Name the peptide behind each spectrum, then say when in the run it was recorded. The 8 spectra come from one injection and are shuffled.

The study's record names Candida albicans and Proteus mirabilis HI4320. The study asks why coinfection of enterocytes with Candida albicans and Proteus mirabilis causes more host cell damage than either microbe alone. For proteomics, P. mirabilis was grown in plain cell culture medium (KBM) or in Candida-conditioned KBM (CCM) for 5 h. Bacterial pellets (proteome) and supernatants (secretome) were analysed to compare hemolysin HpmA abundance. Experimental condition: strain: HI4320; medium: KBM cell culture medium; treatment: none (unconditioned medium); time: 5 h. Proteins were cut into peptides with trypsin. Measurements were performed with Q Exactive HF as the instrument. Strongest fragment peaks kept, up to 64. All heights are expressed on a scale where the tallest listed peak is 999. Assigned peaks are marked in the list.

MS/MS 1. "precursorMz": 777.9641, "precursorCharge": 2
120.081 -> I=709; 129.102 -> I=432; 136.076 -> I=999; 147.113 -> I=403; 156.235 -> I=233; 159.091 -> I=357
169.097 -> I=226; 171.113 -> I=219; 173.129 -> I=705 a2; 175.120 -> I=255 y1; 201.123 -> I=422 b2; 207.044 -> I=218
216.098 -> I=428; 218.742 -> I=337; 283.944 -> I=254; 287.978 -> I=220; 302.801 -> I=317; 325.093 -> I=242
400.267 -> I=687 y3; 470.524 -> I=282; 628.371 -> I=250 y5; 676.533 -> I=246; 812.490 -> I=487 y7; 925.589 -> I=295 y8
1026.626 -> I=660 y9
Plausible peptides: {"SLSQLTLAILDKPR": 0.99}
Elution time: 122.8 minutes

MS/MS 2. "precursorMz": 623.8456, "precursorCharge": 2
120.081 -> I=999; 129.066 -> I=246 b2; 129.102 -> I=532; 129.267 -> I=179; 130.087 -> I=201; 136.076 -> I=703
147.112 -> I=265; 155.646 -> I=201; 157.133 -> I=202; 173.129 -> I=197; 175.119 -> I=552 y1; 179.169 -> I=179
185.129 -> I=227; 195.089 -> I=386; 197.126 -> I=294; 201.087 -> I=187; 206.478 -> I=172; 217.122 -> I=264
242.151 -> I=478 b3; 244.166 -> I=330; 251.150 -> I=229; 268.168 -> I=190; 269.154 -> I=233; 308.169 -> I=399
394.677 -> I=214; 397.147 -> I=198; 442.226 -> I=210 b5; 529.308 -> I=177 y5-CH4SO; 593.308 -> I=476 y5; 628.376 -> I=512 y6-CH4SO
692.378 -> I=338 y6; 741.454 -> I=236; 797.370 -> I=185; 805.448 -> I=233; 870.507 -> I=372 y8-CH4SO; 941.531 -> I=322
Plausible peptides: {"AGIAEIVTAM[Oxidation]VR": 0.99}
Elution time: 83.7 minutes

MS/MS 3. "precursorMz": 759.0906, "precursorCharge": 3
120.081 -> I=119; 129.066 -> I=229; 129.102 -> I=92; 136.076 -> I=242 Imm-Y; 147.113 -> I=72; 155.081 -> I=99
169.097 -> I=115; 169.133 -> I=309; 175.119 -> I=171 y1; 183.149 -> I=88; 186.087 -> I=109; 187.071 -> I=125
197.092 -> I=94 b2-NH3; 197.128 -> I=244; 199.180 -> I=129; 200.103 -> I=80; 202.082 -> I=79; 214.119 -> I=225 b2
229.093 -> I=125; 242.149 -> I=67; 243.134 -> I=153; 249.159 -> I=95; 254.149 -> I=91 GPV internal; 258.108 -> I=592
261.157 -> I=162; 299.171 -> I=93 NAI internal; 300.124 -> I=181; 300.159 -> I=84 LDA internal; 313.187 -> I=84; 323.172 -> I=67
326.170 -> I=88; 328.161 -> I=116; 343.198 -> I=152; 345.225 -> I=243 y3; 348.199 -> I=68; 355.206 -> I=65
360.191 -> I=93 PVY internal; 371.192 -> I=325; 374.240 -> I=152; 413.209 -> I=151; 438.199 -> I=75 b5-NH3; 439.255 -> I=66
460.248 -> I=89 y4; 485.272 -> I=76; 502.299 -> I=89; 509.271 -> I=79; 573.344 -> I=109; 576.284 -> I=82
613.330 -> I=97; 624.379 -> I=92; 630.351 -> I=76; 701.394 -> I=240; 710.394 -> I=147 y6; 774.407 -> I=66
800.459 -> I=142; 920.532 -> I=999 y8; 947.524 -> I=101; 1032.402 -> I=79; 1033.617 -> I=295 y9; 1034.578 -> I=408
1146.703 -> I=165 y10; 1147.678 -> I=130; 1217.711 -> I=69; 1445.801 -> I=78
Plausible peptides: {"VNSGPVYINNAIIPLHLDAVR": 0.99}
Likely co-fragmented peptide: AGELISFVAQQIGGK/2 at m/z 759.42, with b2 (129.066), y1 (147.113), b3 (258.108), y3 (261.157), b4 (371.192), y4 (374.240), y5 (502.299), y7 (701.394), y8 (800.459)
Elution time: 146.3 minutes

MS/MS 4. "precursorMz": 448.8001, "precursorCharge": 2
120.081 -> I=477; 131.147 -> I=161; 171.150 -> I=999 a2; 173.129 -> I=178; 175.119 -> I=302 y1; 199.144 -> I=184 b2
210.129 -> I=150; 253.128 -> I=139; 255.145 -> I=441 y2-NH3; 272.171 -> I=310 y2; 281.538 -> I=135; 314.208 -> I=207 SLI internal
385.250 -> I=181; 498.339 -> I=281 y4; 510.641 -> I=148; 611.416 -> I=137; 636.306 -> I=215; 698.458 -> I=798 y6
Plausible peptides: {"VVSLIIPR": 0.99}
Elution time: 73.1 minutes

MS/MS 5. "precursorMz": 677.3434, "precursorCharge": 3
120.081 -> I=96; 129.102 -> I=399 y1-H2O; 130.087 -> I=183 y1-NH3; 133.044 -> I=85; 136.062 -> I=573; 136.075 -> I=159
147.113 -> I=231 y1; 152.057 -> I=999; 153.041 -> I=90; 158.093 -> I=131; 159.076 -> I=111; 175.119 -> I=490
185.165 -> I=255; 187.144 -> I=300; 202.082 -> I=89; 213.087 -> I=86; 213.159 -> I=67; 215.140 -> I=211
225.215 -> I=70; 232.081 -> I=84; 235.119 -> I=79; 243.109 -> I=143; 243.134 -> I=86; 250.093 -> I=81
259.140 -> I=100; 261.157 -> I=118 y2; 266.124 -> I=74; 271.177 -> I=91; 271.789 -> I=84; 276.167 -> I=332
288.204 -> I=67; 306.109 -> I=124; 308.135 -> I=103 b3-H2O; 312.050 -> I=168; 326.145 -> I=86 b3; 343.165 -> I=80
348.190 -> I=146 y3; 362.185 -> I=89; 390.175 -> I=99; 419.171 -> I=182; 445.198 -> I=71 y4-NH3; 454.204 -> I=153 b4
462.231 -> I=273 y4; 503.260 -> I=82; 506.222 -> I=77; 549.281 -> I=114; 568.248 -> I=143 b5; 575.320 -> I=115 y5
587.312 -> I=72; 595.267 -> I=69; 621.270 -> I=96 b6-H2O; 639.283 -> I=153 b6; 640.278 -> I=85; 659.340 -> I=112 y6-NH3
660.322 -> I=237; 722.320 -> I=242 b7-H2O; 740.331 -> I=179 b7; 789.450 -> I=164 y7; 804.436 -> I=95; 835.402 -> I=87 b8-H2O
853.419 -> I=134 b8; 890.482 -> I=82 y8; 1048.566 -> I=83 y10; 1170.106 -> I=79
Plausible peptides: {"TSHQNATLETGTLTINSNK": 0.99}
Elution time: 43.6 minutes

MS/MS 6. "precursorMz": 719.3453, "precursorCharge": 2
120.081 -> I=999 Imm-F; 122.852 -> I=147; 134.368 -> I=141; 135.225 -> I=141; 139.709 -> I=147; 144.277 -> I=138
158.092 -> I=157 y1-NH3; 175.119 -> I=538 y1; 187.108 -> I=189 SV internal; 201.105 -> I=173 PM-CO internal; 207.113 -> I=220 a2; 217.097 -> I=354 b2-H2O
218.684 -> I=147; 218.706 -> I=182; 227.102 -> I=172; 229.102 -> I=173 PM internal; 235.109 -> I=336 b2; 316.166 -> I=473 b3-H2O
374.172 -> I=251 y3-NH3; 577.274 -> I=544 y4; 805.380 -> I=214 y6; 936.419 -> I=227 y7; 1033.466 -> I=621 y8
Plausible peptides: {"FSVAPMLDWTDR": 0.99}
Elution time: 148.0 minutes

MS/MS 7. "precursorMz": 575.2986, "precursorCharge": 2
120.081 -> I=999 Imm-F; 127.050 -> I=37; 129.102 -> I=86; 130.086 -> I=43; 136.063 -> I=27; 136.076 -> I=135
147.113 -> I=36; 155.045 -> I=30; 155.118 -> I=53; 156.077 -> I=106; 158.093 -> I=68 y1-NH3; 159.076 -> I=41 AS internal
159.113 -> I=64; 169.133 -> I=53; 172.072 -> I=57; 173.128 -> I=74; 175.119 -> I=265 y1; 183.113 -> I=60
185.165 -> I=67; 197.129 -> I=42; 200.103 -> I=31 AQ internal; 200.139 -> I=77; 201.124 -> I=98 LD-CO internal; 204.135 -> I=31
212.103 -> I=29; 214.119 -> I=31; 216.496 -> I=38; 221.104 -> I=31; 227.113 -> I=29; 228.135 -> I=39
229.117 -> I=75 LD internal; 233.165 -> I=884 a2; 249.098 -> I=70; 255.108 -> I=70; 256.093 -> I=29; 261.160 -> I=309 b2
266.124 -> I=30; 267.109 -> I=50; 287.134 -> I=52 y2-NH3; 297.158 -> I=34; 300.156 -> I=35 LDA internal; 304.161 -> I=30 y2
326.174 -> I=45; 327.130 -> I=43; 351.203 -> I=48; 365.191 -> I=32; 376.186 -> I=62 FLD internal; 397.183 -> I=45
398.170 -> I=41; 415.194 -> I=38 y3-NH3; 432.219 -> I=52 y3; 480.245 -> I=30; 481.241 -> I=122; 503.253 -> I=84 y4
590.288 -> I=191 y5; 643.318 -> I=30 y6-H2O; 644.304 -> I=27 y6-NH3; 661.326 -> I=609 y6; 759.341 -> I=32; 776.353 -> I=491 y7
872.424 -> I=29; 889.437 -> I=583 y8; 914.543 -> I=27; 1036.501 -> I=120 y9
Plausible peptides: {"IFLDASAQER": 0.99}
Elution time: 48.7 minutes

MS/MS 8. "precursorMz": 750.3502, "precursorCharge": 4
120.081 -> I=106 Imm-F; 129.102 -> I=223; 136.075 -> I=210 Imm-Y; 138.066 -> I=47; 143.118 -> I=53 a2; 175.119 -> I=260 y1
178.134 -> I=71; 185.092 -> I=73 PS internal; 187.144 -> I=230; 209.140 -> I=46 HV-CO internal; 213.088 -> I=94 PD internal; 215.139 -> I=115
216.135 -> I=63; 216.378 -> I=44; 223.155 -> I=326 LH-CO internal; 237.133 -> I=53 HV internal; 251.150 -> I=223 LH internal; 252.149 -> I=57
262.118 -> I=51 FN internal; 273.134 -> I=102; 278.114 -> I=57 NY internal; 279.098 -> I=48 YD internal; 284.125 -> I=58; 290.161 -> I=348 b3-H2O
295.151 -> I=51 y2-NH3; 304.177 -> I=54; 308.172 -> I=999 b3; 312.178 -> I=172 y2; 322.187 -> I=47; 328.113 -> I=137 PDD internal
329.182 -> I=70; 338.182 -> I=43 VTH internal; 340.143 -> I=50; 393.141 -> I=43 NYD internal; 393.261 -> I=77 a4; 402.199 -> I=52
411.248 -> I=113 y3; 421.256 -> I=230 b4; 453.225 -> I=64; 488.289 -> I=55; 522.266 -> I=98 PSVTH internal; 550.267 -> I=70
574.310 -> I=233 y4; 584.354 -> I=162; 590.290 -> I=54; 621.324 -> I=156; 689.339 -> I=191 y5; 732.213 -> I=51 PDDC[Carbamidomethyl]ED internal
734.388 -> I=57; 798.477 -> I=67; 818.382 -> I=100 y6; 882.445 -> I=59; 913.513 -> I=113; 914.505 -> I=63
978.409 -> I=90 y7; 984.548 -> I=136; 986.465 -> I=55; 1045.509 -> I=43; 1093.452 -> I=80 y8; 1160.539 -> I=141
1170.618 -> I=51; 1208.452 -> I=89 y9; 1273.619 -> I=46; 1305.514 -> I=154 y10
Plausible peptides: {"GLHIPSVTHVFNYDLPDDC[Carbamidomethyl]EDYVHR": 0.99}
Elution time: 136.1 minutes